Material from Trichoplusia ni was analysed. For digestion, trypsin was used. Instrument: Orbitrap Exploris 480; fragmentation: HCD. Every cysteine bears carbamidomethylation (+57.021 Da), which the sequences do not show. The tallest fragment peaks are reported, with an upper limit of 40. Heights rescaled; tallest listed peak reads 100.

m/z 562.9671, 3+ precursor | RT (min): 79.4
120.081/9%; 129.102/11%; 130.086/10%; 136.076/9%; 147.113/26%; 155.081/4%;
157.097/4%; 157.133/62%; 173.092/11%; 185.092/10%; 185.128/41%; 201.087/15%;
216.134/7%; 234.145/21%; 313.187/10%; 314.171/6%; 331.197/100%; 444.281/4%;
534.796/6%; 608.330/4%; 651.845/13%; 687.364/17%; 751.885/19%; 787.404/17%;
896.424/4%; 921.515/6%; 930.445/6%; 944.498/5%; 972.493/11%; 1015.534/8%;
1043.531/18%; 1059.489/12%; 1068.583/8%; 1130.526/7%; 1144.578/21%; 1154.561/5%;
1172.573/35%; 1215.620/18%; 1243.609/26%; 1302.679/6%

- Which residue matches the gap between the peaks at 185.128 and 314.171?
  The gap comes to 129.043. The residue that fits is glutamate (E), residue mass 129.043.

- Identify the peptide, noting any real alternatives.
  1. LAEASFFSRAYIPSK - confident

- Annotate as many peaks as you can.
  y1 at 147.113; y2 at 234.145; y3 at 331.197; y4 at 444.281; y8 at 921.515; y9 at 1068.583; y9++ at 534.796; y10++ at 608.330; y11 at 1302.679; y11++ at 651.845; y12++ at 687.364; y13++ at 751.885; y14++ at 787.404; b2 at 185.128; b3 at 314.171; b11 at 1243.609; y1-H2O at 129.102; y1-NH3 at 130.086; y2-H2O at 216.134; y3-H2O at 313.187; y3-H2O++ at 157.097; a2 at 157.133; a11 at 1215.620; int. AE-CO at 173.092; int. PS at 185.092; int. AE at 201.087; imm F at 120.081; imm Y at 136.076

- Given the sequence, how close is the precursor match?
  Error in ppm: +1.0 (calculated m/z 562.9665).

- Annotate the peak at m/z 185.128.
  The peak at m/z 185.128 is the ion b2, which here means the first 2 residues (LA), charge 1+.

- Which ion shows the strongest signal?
  m/z 331.197 corresponds to y3, i.e. the last 3 residues (PSK), charge 1+.